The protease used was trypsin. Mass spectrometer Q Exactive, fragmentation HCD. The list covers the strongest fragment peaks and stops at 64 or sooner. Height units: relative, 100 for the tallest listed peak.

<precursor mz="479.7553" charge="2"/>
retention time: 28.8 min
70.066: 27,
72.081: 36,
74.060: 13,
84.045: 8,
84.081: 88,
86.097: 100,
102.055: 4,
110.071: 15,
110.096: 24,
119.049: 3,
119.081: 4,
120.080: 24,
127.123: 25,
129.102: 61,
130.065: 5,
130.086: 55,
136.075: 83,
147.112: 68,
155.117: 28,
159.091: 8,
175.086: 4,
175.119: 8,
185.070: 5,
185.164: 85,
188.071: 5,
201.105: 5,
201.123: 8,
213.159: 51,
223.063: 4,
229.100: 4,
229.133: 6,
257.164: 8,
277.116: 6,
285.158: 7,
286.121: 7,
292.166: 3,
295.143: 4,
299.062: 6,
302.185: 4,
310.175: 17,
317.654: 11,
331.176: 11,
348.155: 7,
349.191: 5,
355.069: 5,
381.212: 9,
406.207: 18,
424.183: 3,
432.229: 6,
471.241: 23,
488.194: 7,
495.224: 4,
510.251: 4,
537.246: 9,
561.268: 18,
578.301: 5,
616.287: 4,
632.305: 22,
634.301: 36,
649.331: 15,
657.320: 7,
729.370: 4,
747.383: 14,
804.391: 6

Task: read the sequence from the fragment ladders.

The precursor ion (m/z 479.7553, charge 2+) has a neutral mass of 957.496 Da.

Take water plus a proton (19.018) as the start and read the y series from the C-terminus:
y1 147.112: +128.094 = K
y2 310.175: +163.063 = Y
y3 381.212: +71.037 = A
y4 510.251: +129.039 = E
y5 657.320: +147.069 = F
y6 804.391: +147.071 = F
What is left from the last y ion to MH+: 154.11 = K with the terminal +26.02

The b series is read from the N-terminus and starts from a proton (1.007):
b1 155.117: +154.110 = K with the terminal +26.02
b2 302.185: +147.068 = F
b4 578.301: +276.116 = a gap that may be E + F (this step gives no order)
b5 649.331: +71.030 = A
(MH+ - H2O) less the final b ion: 291.16 = a gap that may be K + Y (this step gives no order)

This spectrum was matched to [Delta:H(2)C(2)]-KFFEAYK, which has a computed mass of 957.496 Da.

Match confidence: 90%
Identified fragments:
Imm-E-H2O 84.045
Imm-K-NH3 84.081
Imm-E 102.055
Imm-F 120.080
a1 127.123
y1-H2O 129.102
y1-NH3 130.086
Imm-Y 136.075
y1 147.112
b1 155.117
b2-NH3 285.158
y2-H2O 292.166
b2 302.185
y2 310.175
internal FEA 348.155
y3 381.212
internal FFE 424.183
b3-NH3 432.229
p-NH3^2+ 471.241
internal FFEA 495.224
y4 510.251
b4-NH3 561.268
b4 578.301
b5-NH3 632.305
b5 649.331
y5 657.320
y6 804.391